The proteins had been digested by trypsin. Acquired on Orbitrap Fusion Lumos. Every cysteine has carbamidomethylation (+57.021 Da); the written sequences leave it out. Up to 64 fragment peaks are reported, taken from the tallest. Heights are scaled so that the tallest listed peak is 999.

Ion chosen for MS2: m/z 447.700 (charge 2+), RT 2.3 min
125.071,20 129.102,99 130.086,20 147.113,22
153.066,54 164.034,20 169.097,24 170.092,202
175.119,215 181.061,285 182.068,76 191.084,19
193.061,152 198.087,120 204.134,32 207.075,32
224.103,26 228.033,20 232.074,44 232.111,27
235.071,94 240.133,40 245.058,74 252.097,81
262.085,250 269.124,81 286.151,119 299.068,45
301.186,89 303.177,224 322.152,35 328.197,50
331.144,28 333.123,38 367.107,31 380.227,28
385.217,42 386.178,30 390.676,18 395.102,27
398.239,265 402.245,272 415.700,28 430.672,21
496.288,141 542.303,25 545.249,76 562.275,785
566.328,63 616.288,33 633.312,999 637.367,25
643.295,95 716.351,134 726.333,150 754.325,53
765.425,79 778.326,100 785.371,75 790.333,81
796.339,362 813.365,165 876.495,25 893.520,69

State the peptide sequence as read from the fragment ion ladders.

Precursor at m/z 447.700 and 2+, hence neutral mass 893.385 Da.

y series | from C-terminus | start H2O + H+ (19.018):
y1 175.119: +156.101 = R
y2 303.177: +128.058 = Q
y3 402.245: +99.068 = V
y4 562.275: +160.030 = C(+57.02)
y5 633.312: +71.037 = A
Intact peptide (MH+) less the final y ion: 261.08 = maybe C(+57.02) + T, or M(+15.99) + N; order not shown

b fragments, read from the N-terminus, starting with one proton (1.007):
b2 262.085: +261.078 = maybe C(+57.02) + T, or M(+15.99) + N; order not shown
b3 333.123: +71.038 = A

What the steps support is (261.078 Da)ACVQR; they leave the rest open.

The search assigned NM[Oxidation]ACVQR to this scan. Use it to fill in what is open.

- NM[Oxidation]: calculated 261.078, observed 261.078
The peptide's calculated mass is 893.385 Da.

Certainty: near certain
What each peak is: 175.12 y1, 198.09 b2-CH4SO, 232.07 internal-AC, 245.06 b2-NH3, 262.09 b2, 269.12 b3-CH4SO, 286.15 y2-NH3, 303.18 y2, 331.14 internal-ACV, 333.12 b3, 385.22 y3-NH3, 390.68 y6++, 402.25 y3, 415.70 parent-CH4SO++, 545.25 y4-NH3, 562.28 y4, 616.29 y5-NH3, 633.31 y5, 716.35 y6-CH4SO